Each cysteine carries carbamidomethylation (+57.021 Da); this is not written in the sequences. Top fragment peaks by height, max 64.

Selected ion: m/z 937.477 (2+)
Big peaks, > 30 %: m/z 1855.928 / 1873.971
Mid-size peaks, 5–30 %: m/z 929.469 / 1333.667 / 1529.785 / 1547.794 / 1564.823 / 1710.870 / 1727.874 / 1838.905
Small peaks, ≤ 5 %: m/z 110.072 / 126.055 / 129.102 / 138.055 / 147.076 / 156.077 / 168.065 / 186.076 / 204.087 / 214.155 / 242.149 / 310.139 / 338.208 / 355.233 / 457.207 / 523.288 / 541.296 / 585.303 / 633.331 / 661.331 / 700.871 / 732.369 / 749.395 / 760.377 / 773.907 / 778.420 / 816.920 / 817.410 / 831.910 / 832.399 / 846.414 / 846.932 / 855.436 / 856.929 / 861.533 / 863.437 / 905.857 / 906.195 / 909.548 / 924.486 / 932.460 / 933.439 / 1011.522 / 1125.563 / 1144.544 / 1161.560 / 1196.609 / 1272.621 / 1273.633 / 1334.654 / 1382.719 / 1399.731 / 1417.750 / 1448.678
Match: QLLADHANSPNKKFYQ
Estimated confidence: high
Modified residues: none | Molecular formula: C84H128N24O25 | Share of listed intensity explained: 34% | Protein match: Trifunctional enzyme subunit alpha, mitochondrial (HADHA, P40939) | Protein's organism: Homo sapiens | Measured neutral mass: 1872.939 Da
Ion assignments: 1727.874 b15, 1710.870 b15-NH3, 1547.794 b14-NH3, 1333.667 y11, 1564.823 b14, 1399.731 b13-H2O, 1417.750 b13, 585.303 y4, 147.076 y1, 242.149 b2, 310.139 y2, 110.072 imm H, 661.331 b6-NH3, 933.439 b9-NH3, 846.414 b8-NH3, 214.155 a2, 523.288 b5-H2O, 816.920 y14++, 1196.609 y10, 1125.563 y9, 924.486 y7, 355.233 b3, 855.436 b15-H2O++, 1448.678 y12, 700.871 b13-NH3++, 773.907 b14-H2O++, 760.377 y13++, 338.208 b3-NH3, 732.369 b7-NH3, 749.395 b7, 1273.633 b12-NH3 13C, 932.460 b9-H2O, 1272.621 b12-NH3, 863.437 b8, 541.296 b5, 1144.544 b11-NH3, 1011.522 y8, 457.207 y3, 778.420 int PNKKFY, 1161.560 b11

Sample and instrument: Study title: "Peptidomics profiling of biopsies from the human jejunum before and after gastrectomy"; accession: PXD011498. Taxon: Homo sapiens. Sample details: material: jejunum biopsy tissue; extract: peptides, guanidine HCl homogenate, acetonitrile precipitation, HLB solid phase extraction, reduced and alkylated. Proteolytic digestion was not part of the sample preparation. The peptides were measured on Q Exactive.